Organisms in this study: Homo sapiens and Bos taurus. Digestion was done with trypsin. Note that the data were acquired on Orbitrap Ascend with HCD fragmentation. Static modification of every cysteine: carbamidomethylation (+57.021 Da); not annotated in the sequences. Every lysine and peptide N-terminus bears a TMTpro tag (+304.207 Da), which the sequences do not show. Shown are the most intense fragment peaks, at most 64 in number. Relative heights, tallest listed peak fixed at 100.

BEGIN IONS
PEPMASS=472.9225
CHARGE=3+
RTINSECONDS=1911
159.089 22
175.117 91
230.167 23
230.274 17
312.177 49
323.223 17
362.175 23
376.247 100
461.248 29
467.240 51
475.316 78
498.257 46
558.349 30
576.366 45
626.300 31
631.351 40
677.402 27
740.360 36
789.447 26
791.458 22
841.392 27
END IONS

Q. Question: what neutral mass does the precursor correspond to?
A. 1415.746 Da = 3 × (m/z − 1.00728).

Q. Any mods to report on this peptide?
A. No modification to report.

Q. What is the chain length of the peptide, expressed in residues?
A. Length: 9 residues.

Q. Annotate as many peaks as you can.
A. 175.117 [y1]; 312.177 [y2]; 498.257 [y3]; 626.300 [y4]; 740.360 [y5]; 841.392 [y6]; 376.247 [b1]; 475.316 [b2]; 576.366 [b3]; 677.402 [b4]; 791.458 [b5]; 362.175 [y5-NH3²⁺]; 558.349 [b3-H2O]; 467.240 [parent-NH3³⁺]; 159.089 [imm W]

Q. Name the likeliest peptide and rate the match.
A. AVTTNQWHR
Confidence: 0.99
Could also be: none

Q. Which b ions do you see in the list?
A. b1, b2, b3, b4 and b5.

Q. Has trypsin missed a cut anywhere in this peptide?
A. No, none.

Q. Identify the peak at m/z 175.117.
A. Peak at m/z 175.117, assigned y1: the last residue (R), charge 1+.

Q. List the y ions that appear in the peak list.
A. y1, y2, y3, y4, y5 and y6.